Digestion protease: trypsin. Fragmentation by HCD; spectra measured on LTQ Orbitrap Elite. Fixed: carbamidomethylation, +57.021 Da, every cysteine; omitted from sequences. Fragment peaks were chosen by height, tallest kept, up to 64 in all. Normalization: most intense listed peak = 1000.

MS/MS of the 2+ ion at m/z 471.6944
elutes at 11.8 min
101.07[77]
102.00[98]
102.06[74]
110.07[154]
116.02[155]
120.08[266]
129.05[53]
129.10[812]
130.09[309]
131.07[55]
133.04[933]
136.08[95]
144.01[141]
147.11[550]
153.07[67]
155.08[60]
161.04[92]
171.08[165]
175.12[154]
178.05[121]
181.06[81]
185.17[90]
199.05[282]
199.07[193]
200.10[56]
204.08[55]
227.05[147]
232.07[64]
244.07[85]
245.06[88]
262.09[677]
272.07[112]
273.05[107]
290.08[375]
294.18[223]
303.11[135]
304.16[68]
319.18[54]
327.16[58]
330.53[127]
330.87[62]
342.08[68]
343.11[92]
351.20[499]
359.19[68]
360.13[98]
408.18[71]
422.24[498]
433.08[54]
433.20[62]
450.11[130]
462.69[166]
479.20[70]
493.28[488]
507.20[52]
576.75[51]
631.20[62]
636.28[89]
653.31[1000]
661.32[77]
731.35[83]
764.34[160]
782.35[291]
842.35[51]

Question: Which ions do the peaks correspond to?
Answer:
mz,ion
653.31,y6
133.04,a1
129.10,y1-H2O
262.09,a2
147.11,y1
351.20,y3
422.24,y4
493.28,y5
290.08,b2
130.09,y1-NH3
782.35,y7
120.08,Imm-F
294.18,y2
462.69,precursor-H2O++
764.34,y7-H2O
303.11,int. CAA
450.11,b3
272.07,b2-H2O
360.13,int. CAAG
636.28,y6-NH3
102.06,Imm-E
232.07,int. CA
631.20,b6-H2O
327.16,y6++
200.10,int. AAG
204.08,int. CA-CO

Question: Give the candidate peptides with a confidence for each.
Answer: CECAAGFK
Match probability: 0.99

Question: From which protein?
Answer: Fibrillin-2 (FBN2, P35556), residues 1876 to 1883.

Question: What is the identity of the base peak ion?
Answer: The signal at m/z 653.31 corresponds to y6, namely the last 6 residues (CAAGFK), charge 1+.